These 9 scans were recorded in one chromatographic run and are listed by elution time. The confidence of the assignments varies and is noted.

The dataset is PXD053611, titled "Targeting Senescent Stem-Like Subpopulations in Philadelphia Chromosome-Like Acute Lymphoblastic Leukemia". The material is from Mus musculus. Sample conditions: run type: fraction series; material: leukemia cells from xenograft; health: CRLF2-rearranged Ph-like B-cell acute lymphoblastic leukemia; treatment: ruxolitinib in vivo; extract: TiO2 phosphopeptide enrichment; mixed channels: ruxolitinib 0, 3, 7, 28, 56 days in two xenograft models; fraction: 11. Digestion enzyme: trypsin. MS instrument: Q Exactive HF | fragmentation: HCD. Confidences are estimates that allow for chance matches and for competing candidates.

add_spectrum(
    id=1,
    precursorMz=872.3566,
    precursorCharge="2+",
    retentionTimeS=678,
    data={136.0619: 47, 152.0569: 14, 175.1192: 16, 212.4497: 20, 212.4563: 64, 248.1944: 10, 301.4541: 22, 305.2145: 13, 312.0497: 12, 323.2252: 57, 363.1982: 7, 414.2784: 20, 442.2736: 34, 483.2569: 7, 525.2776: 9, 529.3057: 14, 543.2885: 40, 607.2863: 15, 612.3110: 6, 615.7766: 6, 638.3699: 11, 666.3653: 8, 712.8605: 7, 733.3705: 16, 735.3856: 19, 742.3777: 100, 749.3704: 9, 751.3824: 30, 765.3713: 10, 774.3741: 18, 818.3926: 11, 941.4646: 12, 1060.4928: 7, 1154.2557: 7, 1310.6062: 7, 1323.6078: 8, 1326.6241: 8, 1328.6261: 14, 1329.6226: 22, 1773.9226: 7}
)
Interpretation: [+304.2071]-HSHS[+79.9663]HS[+79.9663]PM[+15.9949]STR
Match probability: 99%
Observed mass: 1742.699 Da
Assigned peaks:
175.12 y1
305.21 tag ion
363.20 y3
414.28 a1
442.27 b1
529.31 b2
543.29 y5-CH4SO
607.29 y5
638.37 a3
666.37 b3
735.39 b4-H3PO4

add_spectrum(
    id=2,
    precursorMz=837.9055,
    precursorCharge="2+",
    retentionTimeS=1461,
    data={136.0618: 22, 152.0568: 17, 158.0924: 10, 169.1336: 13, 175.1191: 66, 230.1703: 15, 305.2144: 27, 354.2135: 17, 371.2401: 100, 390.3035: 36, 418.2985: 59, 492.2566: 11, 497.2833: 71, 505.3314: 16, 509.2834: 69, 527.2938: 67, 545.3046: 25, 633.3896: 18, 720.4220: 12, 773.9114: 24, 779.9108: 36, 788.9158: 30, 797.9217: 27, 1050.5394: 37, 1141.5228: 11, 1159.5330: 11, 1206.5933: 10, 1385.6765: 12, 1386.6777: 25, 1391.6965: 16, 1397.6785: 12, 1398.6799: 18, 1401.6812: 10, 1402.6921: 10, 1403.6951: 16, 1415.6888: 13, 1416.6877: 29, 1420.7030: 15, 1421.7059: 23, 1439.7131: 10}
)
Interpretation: [+304.2071]-LSQSSQDSS[+79.9663]PVR
Match probability: 95%
Observed mass: 1673.796 Da
Assigned peaks:
158.09 y1-NH3
175.12 y1
305.21 tag ion
354.21 y3-NH3
371.24 y3
390.30 a1
418.30 b1
505.33 b2
527.29 y5-H3PO4
633.39 b3
720.42 b4
788.92 parent-H3PO4(2+)
1050.54 b7
1159.53 y11-H3PO4
1206.59 b9-H3PO4

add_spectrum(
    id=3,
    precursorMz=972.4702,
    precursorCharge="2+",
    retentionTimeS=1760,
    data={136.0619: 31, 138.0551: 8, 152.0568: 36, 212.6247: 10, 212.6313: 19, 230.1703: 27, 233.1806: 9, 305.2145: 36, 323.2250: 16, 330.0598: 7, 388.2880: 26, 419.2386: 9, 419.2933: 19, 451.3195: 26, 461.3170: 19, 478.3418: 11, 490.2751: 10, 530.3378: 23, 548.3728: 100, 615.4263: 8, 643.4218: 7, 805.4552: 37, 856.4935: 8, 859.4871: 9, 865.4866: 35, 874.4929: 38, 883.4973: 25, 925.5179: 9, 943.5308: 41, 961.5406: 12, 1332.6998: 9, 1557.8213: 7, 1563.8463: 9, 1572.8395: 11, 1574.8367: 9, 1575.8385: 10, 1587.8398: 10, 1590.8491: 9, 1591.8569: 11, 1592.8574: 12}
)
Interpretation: [+304.2071]-RS[+79.9663]LSGSS[+79.9663]PC[+57.0215]PK[+304.2071]
Match probability: 50%
Alternative assignments: [+304.2071]-RSLSGS[+79.9663]S[+79.9663]PC[+57.0215]PK[+304.2071] (15%); [+304.2071]-RSLS[+79.9663]GSS[+79.9663]PC[+57.0215]PK[+304.2071] (15%); [+304.2071]-RS[+79.9663]LSGS[+79.9663]SPC[+57.0215]PK[+304.2071] (10%)
The fragments leave the site open.
Observed mass: 1942.926 Da
Assigned peaks for the first candidate:
305.21 tag ion
451.32 y1
461.32 b1
530.34 b2-H3PO4
548.37 y2
643.42 b3-H3PO4
805.46 y4
874.49 b6-H3PO4

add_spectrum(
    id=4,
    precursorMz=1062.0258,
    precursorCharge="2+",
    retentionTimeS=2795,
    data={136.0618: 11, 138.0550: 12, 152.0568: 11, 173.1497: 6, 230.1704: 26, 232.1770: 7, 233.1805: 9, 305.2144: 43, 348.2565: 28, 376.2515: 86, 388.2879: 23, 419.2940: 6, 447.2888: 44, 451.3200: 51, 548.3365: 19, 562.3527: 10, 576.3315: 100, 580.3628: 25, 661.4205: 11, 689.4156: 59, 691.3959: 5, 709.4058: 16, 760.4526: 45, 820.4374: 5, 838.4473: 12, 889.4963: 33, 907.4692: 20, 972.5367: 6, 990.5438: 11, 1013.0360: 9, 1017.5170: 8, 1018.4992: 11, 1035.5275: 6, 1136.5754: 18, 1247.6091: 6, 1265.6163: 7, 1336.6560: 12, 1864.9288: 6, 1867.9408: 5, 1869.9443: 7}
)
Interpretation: [+304.2071]-AAELAETQS[+79.9663]EEEK[+304.2071]
Match probability: 99%
Observed mass: 2122.037 Da
Assigned peaks:
305.21 tag ion
348.26 a1
376.25 b1
419.29 a2
447.29 b2
451.32 y1
548.34 a3
562.35 y2-H2O
576.33 b3
580.36 y2
661.42 a4
689.42 b4
691.40 y3-H2O
709.41 y3
760.45 b5
820.44 y4-H2O
838.45 y4
889.50 b6
907.47 y5-H3PO4
972.54 b7-H2O
990.54 b7
1013.04 parent-H3PO4(2+)
1035.53 y6-H3PO4
1136.58 y7-H3PO4
1265.62 y8-H3PO4
1336.66 y9-H3PO4

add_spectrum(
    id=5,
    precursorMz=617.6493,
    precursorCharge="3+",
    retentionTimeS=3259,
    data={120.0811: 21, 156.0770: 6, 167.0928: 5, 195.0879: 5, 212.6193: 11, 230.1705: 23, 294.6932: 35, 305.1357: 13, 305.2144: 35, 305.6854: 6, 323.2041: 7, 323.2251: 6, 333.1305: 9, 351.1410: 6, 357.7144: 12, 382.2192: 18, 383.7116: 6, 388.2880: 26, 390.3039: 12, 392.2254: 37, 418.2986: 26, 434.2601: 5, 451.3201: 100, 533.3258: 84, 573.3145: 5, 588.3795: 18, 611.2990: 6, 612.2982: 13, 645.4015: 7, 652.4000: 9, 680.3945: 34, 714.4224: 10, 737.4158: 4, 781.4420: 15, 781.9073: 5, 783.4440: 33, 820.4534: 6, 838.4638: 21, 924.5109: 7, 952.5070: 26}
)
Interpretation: [+304.2071]-LDFTGNSS[+79.9663]GHK[+304.2071]
Match probability: 95%
Observed mass: 1849.926 Da
Assigned peaks:
120.08 imm. F
167.09 internal-GH-CO
195.09 internal-GH
294.69 y2(2+)
305.21 tag ion
323.20 y3(2+)
357.71 y4-H3PO4(2+)
390.30 a1
418.30 b1
451.32 y1
533.33 b2
588.38 y2
645.40 y3
652.40 a3
680.39 b3
714.42 y4-H3PO4
781.44 b4
820.45 b5-H2O
838.46 b5
924.51 a6
952.51 b6

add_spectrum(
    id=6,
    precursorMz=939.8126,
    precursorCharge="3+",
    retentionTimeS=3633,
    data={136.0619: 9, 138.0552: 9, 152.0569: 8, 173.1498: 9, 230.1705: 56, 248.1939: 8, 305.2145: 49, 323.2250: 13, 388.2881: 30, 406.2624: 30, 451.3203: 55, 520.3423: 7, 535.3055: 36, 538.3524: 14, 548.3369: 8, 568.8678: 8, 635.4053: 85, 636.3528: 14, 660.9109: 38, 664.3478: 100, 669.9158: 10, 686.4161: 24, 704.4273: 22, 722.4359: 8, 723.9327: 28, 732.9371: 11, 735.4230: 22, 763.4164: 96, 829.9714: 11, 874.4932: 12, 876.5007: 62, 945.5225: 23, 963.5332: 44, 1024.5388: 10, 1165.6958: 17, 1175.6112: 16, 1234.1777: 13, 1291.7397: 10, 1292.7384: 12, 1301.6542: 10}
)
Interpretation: [+304.2071]-TEEVLSPDGS[+79.9663]PSK[+304.2071]S[+79.9663]PSK[+304.2071]
Match probability: 80%
Alternative assignments: [+304.2071]-TEEVLSPDGS[+79.9663]PS[+79.9663]K[+304.2071]SPSK[+304.2071] (15%)
The fragments leave the site open.
Observed mass: 2816.416 Da
Assigned peaks for the first candidate:
305.21 tag ion
406.26 b1
451.32 y1
520.34 y2-H2O
535.31 b2
538.35 y2
568.87 y5-H3PO4(2+)
635.41 y3
636.35 a3
660.91 y7-H3PO4(2+)
664.35 b3
704.43 y4-H3PO4
735.42 a4
763.42 b4
876.50 b5
945.52 b6-H2O
963.53 b6
1175.61 b8
1301.65 b10-H3PO4

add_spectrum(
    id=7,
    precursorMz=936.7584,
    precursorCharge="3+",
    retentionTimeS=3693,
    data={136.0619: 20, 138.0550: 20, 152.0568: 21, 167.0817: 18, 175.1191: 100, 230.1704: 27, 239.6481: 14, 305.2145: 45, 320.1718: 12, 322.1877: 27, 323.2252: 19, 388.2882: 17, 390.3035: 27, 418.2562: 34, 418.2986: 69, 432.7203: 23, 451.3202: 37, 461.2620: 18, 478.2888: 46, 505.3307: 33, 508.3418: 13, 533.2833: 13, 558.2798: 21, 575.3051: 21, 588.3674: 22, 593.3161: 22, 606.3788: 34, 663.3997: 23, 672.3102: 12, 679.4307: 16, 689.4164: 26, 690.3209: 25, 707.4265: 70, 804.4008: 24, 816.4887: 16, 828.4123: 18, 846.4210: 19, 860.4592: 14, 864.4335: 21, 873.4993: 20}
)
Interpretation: [+304.2071]-LSTTPS[+79.9663]PTNS[+79.9663]LHEDGVDDFRR
Match probability: 55%
Alternative assignments: [+304.2071]-LSTTPS[+79.9663]PT[+79.9663]NSLHEDGVDDFRR (30%)
The fragments leave the site open.
Observed mass: 2807.253 Da
Assigned peaks for the first candidate:
175.12 y1
239.65 y3(2+)
305.21 tag ion
390.30 a1
418.30 b1
432.72 y7(2+)
461.26 y3-NH3
478.29 y3
505.33 b2
575.31 y4-H2O
588.37 b3-H2O
593.32 y4
606.38 b3
679.43 a4
689.42 b4-H2O
707.43 b4
846.42 y7-H2O
864.43 y7
873.50 b6-H3PO4

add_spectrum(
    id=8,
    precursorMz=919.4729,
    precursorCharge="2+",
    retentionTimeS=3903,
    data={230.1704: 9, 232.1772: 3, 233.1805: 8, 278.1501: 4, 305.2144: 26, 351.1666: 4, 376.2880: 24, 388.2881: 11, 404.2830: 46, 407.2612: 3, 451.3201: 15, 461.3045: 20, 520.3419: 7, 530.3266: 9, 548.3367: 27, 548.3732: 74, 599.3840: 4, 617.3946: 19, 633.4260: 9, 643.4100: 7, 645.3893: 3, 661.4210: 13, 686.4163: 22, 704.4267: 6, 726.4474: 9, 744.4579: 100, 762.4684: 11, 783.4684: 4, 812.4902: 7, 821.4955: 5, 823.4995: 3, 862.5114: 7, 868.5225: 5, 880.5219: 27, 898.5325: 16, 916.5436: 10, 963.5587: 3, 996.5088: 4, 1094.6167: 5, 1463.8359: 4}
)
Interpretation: [+304.2071]-VGSLT[+79.9663]PPSS[+79.9663]PK[+304.2071]
Match probability: 95%
Observed mass: 1836.931 Da
Assigned peaks:
305.21 tag ion
376.29 a1
404.28 b1
451.32 y1
461.30 b2
520.34 a3
530.33 b3-H2O
548.34 b3
548.37 y2
617.39 y3-H3PO4
633.43 a4
643.41 b4-H2O
661.42 b4
704.43 y4-H3PO4
744.46 b5-H3PO4
898.53 y6-H3PO4
996.51 y6

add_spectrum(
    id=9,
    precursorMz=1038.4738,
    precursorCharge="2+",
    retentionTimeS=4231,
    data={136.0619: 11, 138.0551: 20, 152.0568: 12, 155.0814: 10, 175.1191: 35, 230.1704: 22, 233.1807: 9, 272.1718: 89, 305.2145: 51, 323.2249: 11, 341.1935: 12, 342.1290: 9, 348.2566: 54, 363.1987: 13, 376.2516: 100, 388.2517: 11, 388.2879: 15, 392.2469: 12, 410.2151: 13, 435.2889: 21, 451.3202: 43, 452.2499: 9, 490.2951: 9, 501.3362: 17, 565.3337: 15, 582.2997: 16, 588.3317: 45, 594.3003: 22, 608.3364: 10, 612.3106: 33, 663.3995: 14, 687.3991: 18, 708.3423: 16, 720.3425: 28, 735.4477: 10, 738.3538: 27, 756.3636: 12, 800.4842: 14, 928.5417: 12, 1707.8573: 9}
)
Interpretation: [+304.2071]-APDVLQVDGS[+79.9663]PSSS[+79.9663]PR
Match probability: 95%
Observed mass: 2074.933 Da
Assigned peaks:
175.12 y1
272.17 y2
305.21 tag ion
341.19 y3-H3PO4
348.26 a1
376.25 b1
588.33 b3
612.31 y6-H3PO4
687.40 b4
800.48 b5
928.54 b6